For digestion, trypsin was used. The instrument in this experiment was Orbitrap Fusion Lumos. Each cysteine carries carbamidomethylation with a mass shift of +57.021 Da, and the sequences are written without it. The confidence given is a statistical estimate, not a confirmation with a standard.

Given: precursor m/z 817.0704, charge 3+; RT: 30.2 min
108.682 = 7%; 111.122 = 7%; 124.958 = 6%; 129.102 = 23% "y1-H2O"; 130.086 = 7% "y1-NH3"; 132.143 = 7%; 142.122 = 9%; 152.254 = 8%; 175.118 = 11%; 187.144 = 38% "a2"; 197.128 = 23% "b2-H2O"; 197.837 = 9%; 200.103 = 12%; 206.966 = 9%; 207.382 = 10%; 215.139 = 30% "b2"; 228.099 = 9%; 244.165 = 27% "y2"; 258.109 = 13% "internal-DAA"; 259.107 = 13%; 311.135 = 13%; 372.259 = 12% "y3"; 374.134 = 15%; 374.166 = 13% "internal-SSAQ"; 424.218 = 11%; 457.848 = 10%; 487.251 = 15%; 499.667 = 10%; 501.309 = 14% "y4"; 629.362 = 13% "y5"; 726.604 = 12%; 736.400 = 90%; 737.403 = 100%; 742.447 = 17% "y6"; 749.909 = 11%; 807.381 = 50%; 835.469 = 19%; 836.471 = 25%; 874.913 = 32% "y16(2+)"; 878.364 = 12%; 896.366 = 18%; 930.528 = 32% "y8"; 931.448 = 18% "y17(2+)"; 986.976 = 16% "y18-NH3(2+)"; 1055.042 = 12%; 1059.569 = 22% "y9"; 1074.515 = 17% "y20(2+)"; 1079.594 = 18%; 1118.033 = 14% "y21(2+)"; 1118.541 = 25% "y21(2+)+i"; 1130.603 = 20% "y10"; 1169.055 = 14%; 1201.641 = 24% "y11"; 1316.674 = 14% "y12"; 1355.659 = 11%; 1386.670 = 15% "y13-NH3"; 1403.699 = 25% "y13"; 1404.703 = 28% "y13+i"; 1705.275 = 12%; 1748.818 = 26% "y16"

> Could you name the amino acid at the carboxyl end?
Lysine, K.

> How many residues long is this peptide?
23 residues.

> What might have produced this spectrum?
* ITSSAQIDTESDAAESTLQEKPK 99%

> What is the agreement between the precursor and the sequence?
Referenced to the computed m/z of 817.0695, the error is +1.1 ppm.

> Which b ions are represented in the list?
b2.